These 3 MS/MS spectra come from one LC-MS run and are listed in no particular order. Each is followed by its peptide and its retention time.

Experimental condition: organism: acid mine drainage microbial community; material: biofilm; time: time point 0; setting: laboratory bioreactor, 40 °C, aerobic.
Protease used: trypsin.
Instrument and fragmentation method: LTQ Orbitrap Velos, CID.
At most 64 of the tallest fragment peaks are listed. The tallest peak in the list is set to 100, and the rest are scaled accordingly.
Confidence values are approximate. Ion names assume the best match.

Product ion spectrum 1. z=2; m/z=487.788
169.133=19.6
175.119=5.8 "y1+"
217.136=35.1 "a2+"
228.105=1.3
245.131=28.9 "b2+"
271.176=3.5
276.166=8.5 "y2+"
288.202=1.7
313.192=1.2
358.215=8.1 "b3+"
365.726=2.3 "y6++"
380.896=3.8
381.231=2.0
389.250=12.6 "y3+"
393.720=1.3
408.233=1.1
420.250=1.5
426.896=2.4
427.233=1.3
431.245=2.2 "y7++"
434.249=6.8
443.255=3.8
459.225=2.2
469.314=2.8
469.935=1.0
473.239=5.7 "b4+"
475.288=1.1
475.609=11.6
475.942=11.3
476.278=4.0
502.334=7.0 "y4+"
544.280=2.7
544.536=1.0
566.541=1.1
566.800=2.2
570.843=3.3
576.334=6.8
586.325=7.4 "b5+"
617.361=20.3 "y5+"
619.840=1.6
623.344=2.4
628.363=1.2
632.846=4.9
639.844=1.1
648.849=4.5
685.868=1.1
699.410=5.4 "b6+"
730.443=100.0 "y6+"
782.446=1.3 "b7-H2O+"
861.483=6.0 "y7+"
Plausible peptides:
1. IMLDILTR - very strong
Recorded at 79.1 min

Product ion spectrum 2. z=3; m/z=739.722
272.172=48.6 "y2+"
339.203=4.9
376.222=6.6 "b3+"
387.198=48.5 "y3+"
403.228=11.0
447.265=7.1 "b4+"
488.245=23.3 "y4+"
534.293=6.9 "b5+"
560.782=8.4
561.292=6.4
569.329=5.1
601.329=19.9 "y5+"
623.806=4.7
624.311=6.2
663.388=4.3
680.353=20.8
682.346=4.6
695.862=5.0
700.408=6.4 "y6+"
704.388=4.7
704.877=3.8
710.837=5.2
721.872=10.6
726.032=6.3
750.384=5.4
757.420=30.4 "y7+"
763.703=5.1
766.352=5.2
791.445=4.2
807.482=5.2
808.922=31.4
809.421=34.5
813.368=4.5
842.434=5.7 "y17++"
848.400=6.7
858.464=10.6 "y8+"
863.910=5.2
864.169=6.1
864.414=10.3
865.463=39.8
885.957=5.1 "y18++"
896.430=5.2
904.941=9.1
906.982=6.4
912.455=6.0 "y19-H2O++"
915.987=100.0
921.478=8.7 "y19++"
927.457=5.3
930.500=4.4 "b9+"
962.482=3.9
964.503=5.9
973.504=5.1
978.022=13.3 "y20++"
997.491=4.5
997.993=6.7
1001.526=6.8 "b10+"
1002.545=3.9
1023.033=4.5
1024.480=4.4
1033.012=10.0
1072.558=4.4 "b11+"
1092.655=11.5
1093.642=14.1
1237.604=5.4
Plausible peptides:
1. VYLASPEVAAACAITGVITDPR - very strong
Recorded at 105.7 min

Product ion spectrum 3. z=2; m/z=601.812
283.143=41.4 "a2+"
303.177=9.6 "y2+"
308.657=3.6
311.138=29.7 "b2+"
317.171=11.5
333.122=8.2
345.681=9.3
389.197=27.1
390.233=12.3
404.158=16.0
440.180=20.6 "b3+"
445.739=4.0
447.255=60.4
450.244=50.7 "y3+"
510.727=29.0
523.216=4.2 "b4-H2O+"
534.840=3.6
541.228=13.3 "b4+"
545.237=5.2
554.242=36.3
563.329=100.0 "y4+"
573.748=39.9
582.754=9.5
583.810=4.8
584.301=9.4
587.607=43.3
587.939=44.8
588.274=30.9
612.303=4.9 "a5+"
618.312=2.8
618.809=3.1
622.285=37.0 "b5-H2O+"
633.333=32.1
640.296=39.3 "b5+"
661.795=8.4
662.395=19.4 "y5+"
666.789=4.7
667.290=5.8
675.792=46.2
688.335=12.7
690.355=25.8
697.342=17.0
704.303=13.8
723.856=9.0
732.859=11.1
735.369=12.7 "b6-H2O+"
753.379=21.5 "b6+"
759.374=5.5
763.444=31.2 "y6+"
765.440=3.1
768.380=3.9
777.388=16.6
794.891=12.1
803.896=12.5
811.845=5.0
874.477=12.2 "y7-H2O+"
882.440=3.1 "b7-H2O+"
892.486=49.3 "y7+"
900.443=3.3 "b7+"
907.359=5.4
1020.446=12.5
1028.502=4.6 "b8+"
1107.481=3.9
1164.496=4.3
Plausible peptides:
1. YFETVIFQR - very strong
Recorded at 74.9 min